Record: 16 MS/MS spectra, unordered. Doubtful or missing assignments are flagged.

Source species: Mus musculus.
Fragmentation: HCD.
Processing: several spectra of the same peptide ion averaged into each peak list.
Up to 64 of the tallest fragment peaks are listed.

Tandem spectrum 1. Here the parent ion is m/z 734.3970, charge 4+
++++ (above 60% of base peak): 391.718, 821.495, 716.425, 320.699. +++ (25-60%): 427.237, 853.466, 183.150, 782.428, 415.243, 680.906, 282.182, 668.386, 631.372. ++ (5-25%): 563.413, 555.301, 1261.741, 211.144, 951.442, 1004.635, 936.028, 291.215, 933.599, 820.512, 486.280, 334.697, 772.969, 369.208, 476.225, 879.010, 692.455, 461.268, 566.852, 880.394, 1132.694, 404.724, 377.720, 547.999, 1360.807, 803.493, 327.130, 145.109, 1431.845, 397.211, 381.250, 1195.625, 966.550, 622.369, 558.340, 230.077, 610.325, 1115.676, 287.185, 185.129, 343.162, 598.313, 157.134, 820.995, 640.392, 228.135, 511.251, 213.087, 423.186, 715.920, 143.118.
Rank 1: [iTRAQ4plex]-AAQAS[Phospho]LNALNDPIAVEQALQEK[iTRAQ4plex]K[iTRAQ4plex]
Est. probability: 0.99
Peak identities:
- 291.22: y1
- 563.41: y2
- 692.46: y3
- 820.51: y4
- 933.60: y5
- 1004.64: y6
- 1132.69: y7
- 566.85: y7^2
- 1261.74: y8
- 631.37: y8^2
- 1360.81: y9
- 680.91: y9^2
- 1431.85: y10
- 716.43: y10^2
- 772.97: y11^2
- 821.50: y12^2
- 548.00: y12^3
- 879.01: y13^2
- 936.03: y14^2
- 287.19: b2
- 415.24: b3
- 486.28: b4
- 951.44: b8
- 803.49: y4-17
- 1115.68: y7-17
- 558.34: y7-17^2
- 622.37: y8-18^2
- 555.30: b5-98
- 668.39: b6-98
- 782.43: b7-98
- 853.47: b8-98
- 966.55: b9-98
- 1195.63: b11-98
- 157.13: internal-AL-28
- 183.15: internal-PI-28
- 185.13: internal-AL
- 211.14: internal-PI
- 213.09: internal-DP
- 228.14: internal-LN
- 230.08: internal-ND
- 282.18: internal-PIA
- 327.13: internal-NDP
- 343.16: internal-LND
- 381.25: internal-PIAV
- 397.21: internal-DPIA
- 145.11: intact tag

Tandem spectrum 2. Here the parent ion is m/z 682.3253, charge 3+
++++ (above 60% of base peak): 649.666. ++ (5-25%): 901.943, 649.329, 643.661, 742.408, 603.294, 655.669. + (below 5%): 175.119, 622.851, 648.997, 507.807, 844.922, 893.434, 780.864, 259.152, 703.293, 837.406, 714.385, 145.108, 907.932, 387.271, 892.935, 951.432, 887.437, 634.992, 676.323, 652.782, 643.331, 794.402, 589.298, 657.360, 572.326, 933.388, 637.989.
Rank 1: [iTRAQ4plex]-NTC[Carbamidomethyl]NS[Phospho]TEK[iTRAQ4plex]PEELVR
Est. probability: 0.90
Runners-up: [iTRAQ4plex]-NTC[Carbamidomethyl]NST[Phospho]EK[iTRAQ4plex]PEELVR [0.05]
Peak identities under the best match:
- 175.12: y1
- 387.27: y3
- 742.41: y6
- 507.81: y7^2
- 572.33: y8^2
- 622.85: y9^2
- 259.15: b1
- 657.36: y10-98^2
- 714.39: y11-98^2
- 794.40: y12-98^2
- 844.92: y13-98^2
- 703.29: b5-98
- 933.39: b7-98
- 603.29: b8-98^2
- 780.86: b11-98^2
- 837.41: b12-98^2
- 649.67: parent-98^3
- 676.32: parent-18^3
- 145.11: intact tag

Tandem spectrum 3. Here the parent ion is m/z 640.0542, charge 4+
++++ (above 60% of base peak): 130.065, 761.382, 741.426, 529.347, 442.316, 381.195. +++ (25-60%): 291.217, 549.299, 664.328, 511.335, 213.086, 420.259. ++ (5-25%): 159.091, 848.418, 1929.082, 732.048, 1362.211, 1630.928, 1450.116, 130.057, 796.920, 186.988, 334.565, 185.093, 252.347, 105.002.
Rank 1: [iTRAQ4plex]-LLASPDAS[Phospho]TLENSWSPDEEK[iTRAQ4plex]
Est. probability: 0.55
Runners-up: [iTRAQ4plex]-LLASPDASTLENS[Phospho]WSPDEEK[iTRAQ4plex] [0.15]; [iTRAQ4plex]-LLASPDAST[Phospho]LENSWSPDEEK[iTRAQ4plex] [0.15]
Peak identities under the best match:
- 291.22: y1
- 420.26: y2
- 549.30: y3
- 664.33: y4
- 761.38: y5
- 381.20: y5^2
- 848.42: y6
- 442.32: b3
- 529.35: b4
- 741.43: b6
- 511.34: b4-18
- 185.09: internal-SP
- 213.09: internal-PD
- 159.09: Imm-W

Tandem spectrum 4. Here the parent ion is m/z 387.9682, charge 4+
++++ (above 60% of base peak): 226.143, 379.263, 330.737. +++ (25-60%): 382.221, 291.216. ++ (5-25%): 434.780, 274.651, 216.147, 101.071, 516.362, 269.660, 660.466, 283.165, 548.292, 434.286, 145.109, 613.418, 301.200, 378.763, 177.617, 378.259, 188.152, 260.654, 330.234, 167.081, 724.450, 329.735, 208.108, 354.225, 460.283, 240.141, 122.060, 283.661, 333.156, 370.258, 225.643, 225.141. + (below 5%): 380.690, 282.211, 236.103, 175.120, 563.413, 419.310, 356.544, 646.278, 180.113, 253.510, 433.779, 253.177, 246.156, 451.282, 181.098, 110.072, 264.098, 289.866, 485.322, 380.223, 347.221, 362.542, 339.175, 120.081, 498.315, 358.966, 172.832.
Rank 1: [iTRAQ4plex]-APS[Phospho]PSQPPK[iTRAQ4plex]K[iTRAQ4plex]
Est. probability: 0.98
Peak identities:
- 291.22: y1
- 563.41: y2
- 282.21: y2^2
- 660.47: y3
- 330.74: y3^2
- 379.26: y4^2
- 253.18: y4^3
- 216.15: b1
- 434.78: y5-17^2
- 382.22: b3-98
- 646.28: b5-18
- 188.15: a1
- 370.26: internal-PK[iTRAQ4plex]
- 101.07: Imm-Q
- 145.11: intact tag

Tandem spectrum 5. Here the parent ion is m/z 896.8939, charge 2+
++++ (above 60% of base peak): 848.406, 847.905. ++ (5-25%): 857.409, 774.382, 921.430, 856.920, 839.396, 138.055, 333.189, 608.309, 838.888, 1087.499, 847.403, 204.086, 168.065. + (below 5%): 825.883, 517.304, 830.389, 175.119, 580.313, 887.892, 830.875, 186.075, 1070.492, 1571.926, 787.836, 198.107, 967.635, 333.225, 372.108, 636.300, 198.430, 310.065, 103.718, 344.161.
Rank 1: [iTRAQ4plex]-RFC[Carbamidomethyl]PS[Phospho]PSTSSEGTR
Est. probability: 0.90
Peak identities:
- 175.12: y1
- 333.19: y3
- 636.30: y6
- 921.43: y9
- 608.31: b3
- 1087.50: y11-98
- 774.38: b5-98
- 580.31: a3
- 847.91: parent-98^2
- 887.89: parent-18^2
- 848.41: parent-98^2 M+1

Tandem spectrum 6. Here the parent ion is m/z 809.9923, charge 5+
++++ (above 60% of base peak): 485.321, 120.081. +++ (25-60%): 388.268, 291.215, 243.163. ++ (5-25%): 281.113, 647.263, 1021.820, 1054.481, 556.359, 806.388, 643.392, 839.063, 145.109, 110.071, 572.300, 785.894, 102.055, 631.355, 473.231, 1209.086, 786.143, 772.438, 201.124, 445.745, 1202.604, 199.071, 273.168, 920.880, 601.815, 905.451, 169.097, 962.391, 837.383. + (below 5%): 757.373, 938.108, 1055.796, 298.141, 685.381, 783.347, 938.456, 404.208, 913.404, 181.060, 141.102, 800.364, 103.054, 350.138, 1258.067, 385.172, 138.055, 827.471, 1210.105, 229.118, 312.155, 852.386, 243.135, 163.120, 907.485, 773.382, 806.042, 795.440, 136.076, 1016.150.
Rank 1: [iTRAQ4plex]-QMS[Phospho]VISLASMHSDC[Carbamidomethyl]STPSK[iTRAQ4plex]VPAESFDLESAPPK[iTRAQ4plex]
Est. probability: 0.98
Peak identities:
- 291.22: y1
- 388.27: y2
- 485.32: y3
- 243.16: y3^2
- 556.36: y4
- 643.39: y5
- 772.44: y6
- 1021.82: y26^3
- 273.17: b1
- 404.21: b2
- 783.35: b5
- 806.04: b19^3
- 1258.07: b20^2
- 839.06: b20^3
- 938.11: b23^3
- 1016.15: b25^3
- 473.23: b3-98
- 572.30: b4-98
- 685.38: b5-98
- 852.39: b6-18
- 757.37: b13-98^2
- 837.38: b14-98^2
- 920.88: b15-18^2
- 1209.09: b20-98^2
- 806.39: parent-18^5
- 141.10: internal-PA-28
- 169.10: internal-PA
- 201.12: internal-IS
- 229.12: internal-DL
- 243.14: internal-LE
- 298.14: internal-PAE
- 350.14: internal-SFD
- 385.17: internal-PAES
- 647.26: internal-PAESFD
- 102.06: Imm-E
- 110.07: Imm-H
- 120.08: Imm-F
- 145.11: intact tag
- 938.46: b23^3 M+1

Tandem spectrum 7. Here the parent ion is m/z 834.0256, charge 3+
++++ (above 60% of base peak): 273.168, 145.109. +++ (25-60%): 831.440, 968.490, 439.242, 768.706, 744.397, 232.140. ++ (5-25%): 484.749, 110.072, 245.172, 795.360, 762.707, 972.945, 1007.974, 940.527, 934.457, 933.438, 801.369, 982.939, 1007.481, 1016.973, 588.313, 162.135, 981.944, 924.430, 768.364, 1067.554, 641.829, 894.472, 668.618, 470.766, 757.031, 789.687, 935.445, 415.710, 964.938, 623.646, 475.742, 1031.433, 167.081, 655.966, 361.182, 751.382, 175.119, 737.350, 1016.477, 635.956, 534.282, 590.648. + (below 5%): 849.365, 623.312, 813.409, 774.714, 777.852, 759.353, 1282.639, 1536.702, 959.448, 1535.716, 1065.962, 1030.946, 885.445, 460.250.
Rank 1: [iTRAQ4plex]-QPS[Phospho]PSQSS[Phospho]DSQVHSGVQVEGR
Est. probability: 0.50
Runners-up: [iTRAQ4plex]-QPS[Phospho]PSQS[Phospho]SDSQVHSGVQVEGR [0.45]
Peak identities under the best match:
- 175.12: y1
- 232.14: y2
- 361.18: y3
- 460.25: y4
- 588.31: y5
- 744.40: y7
- 831.44: y8
- 968.49: y9
- 484.75: y9^2
- 1067.55: y10
- 534.28: y10^2
- 1282.64: y12
- 641.83: y12^2
- 273.17: b1
- 849.37: b6
- 813.41: y8-18
- 475.74: y9-18^2
- 933.44: y18-98^2
- 439.24: b3-98
- 751.38: b6-98
- 245.17: a1
- 801.37: parent-98^3
- 110.07: Imm-H
- 145.11: intact tag

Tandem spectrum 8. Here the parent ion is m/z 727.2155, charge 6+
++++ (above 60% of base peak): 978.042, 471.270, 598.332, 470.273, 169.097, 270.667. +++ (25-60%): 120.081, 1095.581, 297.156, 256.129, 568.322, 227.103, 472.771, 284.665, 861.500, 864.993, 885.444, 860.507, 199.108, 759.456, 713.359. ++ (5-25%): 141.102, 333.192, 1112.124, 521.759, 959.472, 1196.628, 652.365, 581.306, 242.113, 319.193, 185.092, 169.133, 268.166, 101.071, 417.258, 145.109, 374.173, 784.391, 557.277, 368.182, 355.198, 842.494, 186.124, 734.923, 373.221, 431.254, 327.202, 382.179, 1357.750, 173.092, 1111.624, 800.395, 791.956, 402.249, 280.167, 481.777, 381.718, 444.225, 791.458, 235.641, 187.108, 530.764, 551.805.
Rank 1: [iTRAQ4plex]-VSAS[Phospho]PPPVTASTPAQFTSVSPAVPEFLK[iTRAQ4plex]TPLTADQPPTR
Est. probability: 0.90
Peak identities:
- 373.22: y3
- 470.27: y4
- 235.64: y4^2
- 598.33: y5
- 713.36: y6
- 784.39: y7
- 885.44: y8
- 1095.58: y10
- 1196.63: y11
- 734.92: y12^2
- 791.46: y13^2
- 864.99: y14^2
- 978.04: y16^2
- 652.37: y16^3
- 1111.62: y19^2
- 402.25: b3
- 959.47: b8
- 581.31: y5-17
- 471.27: b4-98
- 568.32: b5-98
- 861.50: b8-98
- 141.10: internal-PA-28
- 169.10: internal-PA
- 173.09: internal-TA
- 185.09: internal-SP
- 187.11: internal-SV
- 199.11: internal-TP
- 227.10: internal-PE
- 256.13: internal-SPA
- 268.17: internal-PAV
- 297.16: internal-PAQ
- 355.20: internal-VSPA
- 374.17: internal-PEF
- 444.23: internal-PAQF
- 759.46: internal-PEFLK[iTRAQ4plex]
- 860.51: internal-PEFLK[iTRAQ4plex]T
- 101.07: Imm-Q
- 120.08: Imm-F
- 145.11: intact tag
- 791.96: y13^2 M+1
- 1112.12: y19^2 M+1

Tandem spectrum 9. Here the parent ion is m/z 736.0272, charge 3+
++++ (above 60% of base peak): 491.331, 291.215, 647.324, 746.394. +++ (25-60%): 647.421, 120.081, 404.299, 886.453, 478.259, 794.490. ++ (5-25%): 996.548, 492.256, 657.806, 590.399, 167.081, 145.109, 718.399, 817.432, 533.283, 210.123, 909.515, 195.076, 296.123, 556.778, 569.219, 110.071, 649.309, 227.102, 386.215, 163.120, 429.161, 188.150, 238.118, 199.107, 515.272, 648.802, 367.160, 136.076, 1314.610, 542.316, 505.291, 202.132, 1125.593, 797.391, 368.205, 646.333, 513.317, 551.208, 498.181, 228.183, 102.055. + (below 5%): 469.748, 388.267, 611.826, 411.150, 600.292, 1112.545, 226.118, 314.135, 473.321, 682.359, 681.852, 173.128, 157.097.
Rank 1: [iTRAQ4plex]-GPSFNVAS[Phospho]PESDFGVSLK[iTRAQ4plex]
Est. probability: 0.99
Peak identities:
- 291.22: y1
- 404.30: y2
- 491.33: y3
- 590.40: y4
- 647.42: y5
- 794.49: y6
- 909.52: y7
- 996.55: y8
- 1125.59: y9
- 611.83: y10^2
- 202.13: b1
- 386.22: b3
- 533.28: b4
- 647.32: b5
- 746.39: b6
- 817.43: b7
- 473.32: y3-18
- 646.33: y11-98^2
- 681.85: y12-98^2
- 368.21: b3-18
- 515.27: b4-18
- 886.45: b8-98
- 1112.55: b10-98
- 1314.61: b12-98
- 505.29: a4
- 718.40: a6
- 157.10: internal-GV
- 199.11: internal-PE-28
- 227.10: internal-PE
- 296.12: internal-PES-18
- 314.14: internal-PES
- 429.16: internal-PESD
- 102.06: Imm-E
- 120.08: Imm-F
- 145.11: intact tag
- 682.36: y12-98^2 M+1

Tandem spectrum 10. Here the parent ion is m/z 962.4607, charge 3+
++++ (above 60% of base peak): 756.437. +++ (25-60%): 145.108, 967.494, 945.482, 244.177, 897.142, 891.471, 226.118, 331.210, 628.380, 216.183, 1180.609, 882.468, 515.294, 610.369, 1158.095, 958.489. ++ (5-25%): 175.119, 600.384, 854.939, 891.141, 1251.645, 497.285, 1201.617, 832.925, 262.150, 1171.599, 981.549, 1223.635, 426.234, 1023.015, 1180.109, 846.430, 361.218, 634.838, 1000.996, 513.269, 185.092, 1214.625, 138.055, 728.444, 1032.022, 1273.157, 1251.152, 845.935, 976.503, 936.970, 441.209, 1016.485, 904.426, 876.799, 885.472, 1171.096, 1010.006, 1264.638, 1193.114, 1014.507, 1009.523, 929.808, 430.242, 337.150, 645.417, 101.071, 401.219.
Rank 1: [iTRAQ4plex]-VSPSIQPQPQSQPTSLS[Phospho]RNTS[Phospho]VSR
Est. probability: 0.35
Runners-up: [iTRAQ4plex]-VSPSIQPQPQSQPTS[Phospho]LSRNTS[Phospho]VSR [0.20]; [iTRAQ4plex]-VSPSIQPQPQS[Phospho]QPTSLSRNTS[Phospho]VSR [0.15]; [iTRAQ4plex]-VSPSIQPQPQSQPTSLSRNT[Phospho]S[Phospho]VSR [0.10]
Peak identities under the best match:
- 175.12: y1
- 262.15: y2
- 361.22: y3
- 244.18: b1
- 331.21: b2
- 515.29: b4
- 628.38: b5
- 756.44: b6
- 981.55: b8
- 430.24: y4-98
- 401.22: y7-98^2
- 1016.49: y18-98^2
- 497.29: b4-18
- 610.37: b5-18
- 216.18: a1
- 600.38: a5
- 728.44: a6
- 929.81: parent-98^3
- 426.23: internal-PSIQ
- 441.21: internal-QPQS
- 101.07: Imm-Q
- 145.11: intact tag

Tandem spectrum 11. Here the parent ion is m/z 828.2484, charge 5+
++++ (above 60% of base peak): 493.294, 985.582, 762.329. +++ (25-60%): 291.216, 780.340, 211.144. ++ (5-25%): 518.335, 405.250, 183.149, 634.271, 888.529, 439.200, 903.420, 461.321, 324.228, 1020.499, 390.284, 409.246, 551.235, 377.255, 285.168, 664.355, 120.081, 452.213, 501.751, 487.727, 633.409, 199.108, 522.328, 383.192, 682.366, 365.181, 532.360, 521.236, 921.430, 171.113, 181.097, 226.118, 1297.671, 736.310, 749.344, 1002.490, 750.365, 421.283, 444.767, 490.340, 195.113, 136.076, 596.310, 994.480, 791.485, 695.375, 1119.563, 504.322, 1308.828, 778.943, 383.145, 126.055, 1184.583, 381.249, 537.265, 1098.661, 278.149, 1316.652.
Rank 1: [iTRAQ4plex]-AS[Phospho]PATQPPPLLPPSTPGPDATVVGSAPTPLLPPSATAAVK[iTRAQ4plex]
Est. probability: 0.90
Peak identities:
- 291.22: y1
- 390.28: y2
- 461.32: y3
- 532.36: y4
- 633.41: y5
- 888.53: y8
- 444.77: y8^2
- 985.58: y9
- 493.29: y9^2
- 1098.66: y10
- 383.15: b2
- 551.24: b4
- 780.34: b6
- 1184.58: b10
- 1297.67: b11
- 285.17: b2-98
- 634.27: b5-18
- 682.37: b6-98
- 762.33: b6-18
- 171.11: internal-AV
- 181.10: internal-TP-18
- 183.15: internal-PL-28
- 195.11: internal-PP
- 199.11: internal-TP
- 211.14: internal-PL
- 226.12: internal-QP
- 324.23: internal-PLL
- 383.19: internal-PPST
- 405.25: internal-PPPL
- 409.25: internal-PTPL
- 421.28: internal-PPLL
- 518.34: internal-PPPLL
- 522.33: internal-PTPLL
- 537.27: internal-PPSTPG

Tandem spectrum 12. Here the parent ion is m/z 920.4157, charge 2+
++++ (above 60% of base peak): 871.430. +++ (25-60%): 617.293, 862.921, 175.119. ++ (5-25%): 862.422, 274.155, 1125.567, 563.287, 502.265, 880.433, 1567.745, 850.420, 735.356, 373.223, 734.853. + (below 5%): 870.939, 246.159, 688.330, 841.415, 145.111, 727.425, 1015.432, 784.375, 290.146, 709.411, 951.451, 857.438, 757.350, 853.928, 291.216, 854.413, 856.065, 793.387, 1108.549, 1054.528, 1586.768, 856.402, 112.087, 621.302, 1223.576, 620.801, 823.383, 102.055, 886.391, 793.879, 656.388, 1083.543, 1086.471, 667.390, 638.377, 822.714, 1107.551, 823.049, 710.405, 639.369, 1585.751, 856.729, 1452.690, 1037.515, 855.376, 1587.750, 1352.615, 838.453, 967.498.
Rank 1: [iTRAQ4plex]-EVEDAS[Phospho]EEAPLRDR
Est. probability: 0.99
Peak identities:
- 175.12: y1
- 290.15: y2
- 656.39: y5
- 727.43: y6
- 274.16: b1
- 373.22: b2
- 502.27: b3
- 617.29: b4
- 688.33: b5
- 638.38: y5-18
- 639.37: y5-17
- 709.41: y6-18
- 710.41: y6-17
- 838.45: y7-18
- 967.50: y8-18
- 1054.53: y9-98
- 1125.57: y10-98
- 563.29: y10-98^2
- 620.80: y11-98^2
- 734.85: y13-98^2
- 757.35: b6-98
- 886.39: b7-98
- 1015.43: b8-98
- 1086.47: b9-98
- 1567.75: b13-98
- 784.38: b13-98^2
- 246.16: a1
- 871.43: parent-98^2
- 102.06: Imm-E
- 112.09: Imm-R-17
- 145.11: intact tag
- 621.30: y11-98^2 M+1
- 735.36: y13-98^2 M+1

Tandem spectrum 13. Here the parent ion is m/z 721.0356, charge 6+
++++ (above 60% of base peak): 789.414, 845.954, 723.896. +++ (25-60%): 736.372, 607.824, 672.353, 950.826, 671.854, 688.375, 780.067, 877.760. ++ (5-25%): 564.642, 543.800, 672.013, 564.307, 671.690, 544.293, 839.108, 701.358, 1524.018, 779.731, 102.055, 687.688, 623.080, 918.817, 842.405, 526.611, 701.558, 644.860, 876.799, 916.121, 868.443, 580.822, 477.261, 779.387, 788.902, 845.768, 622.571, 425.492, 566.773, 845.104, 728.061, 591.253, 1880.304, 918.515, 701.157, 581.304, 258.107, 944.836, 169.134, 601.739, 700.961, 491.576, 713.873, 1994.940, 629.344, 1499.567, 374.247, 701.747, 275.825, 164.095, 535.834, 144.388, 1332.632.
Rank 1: [iTRAQ4plex]-GFQPSRPTAQQEPDGK[iTRAQ4plex]PASS[Phospho]PVIMASQTTHK[iTRAQ4plex]EEK[iTRAQ4plex]
Est. probability: 0.65
Runners-up: [iTRAQ4plex]-GFQPSRPTAQQEPDGK[iTRAQ4plex]PAS[Phospho]SPVIMASQTTHK[iTRAQ4plex]EEK[iTRAQ4plex] [0.20]
Peak identities under the best match:
- 580.82: y7^2
- 644.86: y8^2
- 688.38: y9^2
- 723.90: y10^2
- 789.41: y11^2
- 526.61: y11^3
- 845.95: y12^2
- 564.31: y12^3
- 950.83: y22^3
- 477.26: b3
- 543.80: b9^2
- 607.82: b10^2
- 671.85: b11^2
- 736.37: b12^2
- 842.41: b14^2
- 671.69: b16^3
- 877.76: b22^3
- 258.11: internal-QE
- 102.06: Imm-E
- 544.29: b9^2 M+1
- 564.64: y12^3 M+1
- 672.01: b16^3 M+1
- 672.35: b16^3 M+2

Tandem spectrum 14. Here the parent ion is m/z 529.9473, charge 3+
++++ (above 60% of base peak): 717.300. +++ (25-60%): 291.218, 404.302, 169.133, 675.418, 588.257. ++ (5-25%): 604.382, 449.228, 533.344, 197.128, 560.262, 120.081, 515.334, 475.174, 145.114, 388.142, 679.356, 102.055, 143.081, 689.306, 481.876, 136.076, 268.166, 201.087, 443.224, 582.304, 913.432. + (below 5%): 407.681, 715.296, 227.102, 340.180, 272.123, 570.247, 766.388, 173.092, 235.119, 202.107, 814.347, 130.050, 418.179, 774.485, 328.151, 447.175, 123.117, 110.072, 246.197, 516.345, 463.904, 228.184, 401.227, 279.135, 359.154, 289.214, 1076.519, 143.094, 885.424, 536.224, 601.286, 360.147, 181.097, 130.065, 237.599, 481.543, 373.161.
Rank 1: [iTRAQ4plex]-Y[Phospho]SLEPVAAELK[iTRAQ4plex]
Est. probability: 0.99
Peak identities:
- 291.22: y1
- 404.30: y2
- 533.34: y3
- 604.38: y4
- 675.42: y5
- 774.49: y6
- 388.14: b1
- 475.17: b2
- 588.26: b3
- 717.30: b4
- 814.35: b5
- 913.43: b6
- 515.33: y3-18
- 570.25: b3-18
- 360.15: a1
- 447.18: a2
- 560.26: a3
- 689.31: a4
- 885.42: a6
- 143.08: internal-AA
- 169.13: internal-PV-28
- 173.09: internal-AE-28
- 197.13: internal-PV
- 201.09: internal-AE
- 227.10: internal-EP
- 268.17: internal-PVA
- 272.12: internal-AAE
- 102.06: Imm-E
- 136.08: Imm-Y
- 516.35: y3-18 M+1

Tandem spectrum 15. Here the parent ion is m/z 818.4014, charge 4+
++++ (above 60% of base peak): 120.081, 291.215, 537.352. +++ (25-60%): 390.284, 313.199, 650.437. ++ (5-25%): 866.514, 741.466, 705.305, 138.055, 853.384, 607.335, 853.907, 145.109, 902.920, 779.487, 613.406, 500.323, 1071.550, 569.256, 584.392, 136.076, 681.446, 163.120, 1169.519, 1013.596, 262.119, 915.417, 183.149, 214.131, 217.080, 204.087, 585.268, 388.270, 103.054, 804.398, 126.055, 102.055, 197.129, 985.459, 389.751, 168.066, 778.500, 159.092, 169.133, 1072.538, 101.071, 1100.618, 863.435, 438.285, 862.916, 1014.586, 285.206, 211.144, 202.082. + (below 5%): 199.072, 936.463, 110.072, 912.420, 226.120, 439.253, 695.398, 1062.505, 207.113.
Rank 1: [iTRAQ4plex]-S[Phospho]VPNT[Phospho]PLRPNQQSVFNSSFSELFVK[iTRAQ4plex]
Est. probability: 0.99
Peak identities:
- 291.22: y1
- 390.28: y2
- 537.35: y3
- 650.44: y4
- 779.49: y5
- 866.51: y6
- 1100.62: y8
- 1169.52: b8
- 585.27: b8^2
- 985.46: b15^2
- 313.20: b2-98
- 705.31: b5-98
- 1071.55: b8-98
- 853.38: b13-18^2
- 902.92: b14-18^2
- 936.46: b15-98^2
- 169.13: internal-VP-28
- 183.15: internal-PL-28
- 197.13: internal-VP
- 199.07: internal-SE-18
- 202.08: internal-NS
- 211.14: internal-PL
- 217.08: internal-SE
- 262.12: internal-FN
- 101.07: Imm-Q
- 102.06: Imm-E
- 120.08: Imm-F
- 145.11: intact tag
- 1072.54: b8-98 M+1

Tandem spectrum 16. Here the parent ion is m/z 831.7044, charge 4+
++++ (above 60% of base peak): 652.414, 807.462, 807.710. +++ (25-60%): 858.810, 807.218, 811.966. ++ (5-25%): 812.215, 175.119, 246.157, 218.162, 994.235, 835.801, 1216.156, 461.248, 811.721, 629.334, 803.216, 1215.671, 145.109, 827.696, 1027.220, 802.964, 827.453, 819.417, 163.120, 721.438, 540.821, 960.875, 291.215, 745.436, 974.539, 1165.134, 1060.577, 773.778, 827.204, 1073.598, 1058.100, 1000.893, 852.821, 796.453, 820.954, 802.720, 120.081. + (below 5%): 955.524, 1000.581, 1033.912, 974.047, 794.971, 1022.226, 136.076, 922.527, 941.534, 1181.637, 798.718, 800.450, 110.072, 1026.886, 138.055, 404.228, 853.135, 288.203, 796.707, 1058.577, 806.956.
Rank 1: [iTRAQ4plex]-TTGGPAPVVRPAIAGVATTTSLRADS[Phospho]PPAVIR
Est. probability: 0.90
Peak identities:
- 175.12: y1
- 288.20: y2
- 652.41: y6
- 819.42: y7
- 1026.89: y31^3
- 246.16: b1
- 404.23: b3
- 461.25: b4
- 629.33: b6
- 540.82: b10^2
- 745.44: b15^2
- 794.97: b16^2
- 773.78: b23^3
- 835.80: b25^3
- 721.44: y7-98
- 922.53: b19-18^2
- 1073.60: b22-17^2
- 218.16: a1
- 807.22: parent-98^4
- 827.20: parent-18^4
- 827.45: parent-17^4
- 145.11: intact tag
- 807.46: parent-98^4 M+1
- 807.71: parent-98^4 M+2
- 827.70: parent-17^4 M+1
- 1027.22: y31^3 M+1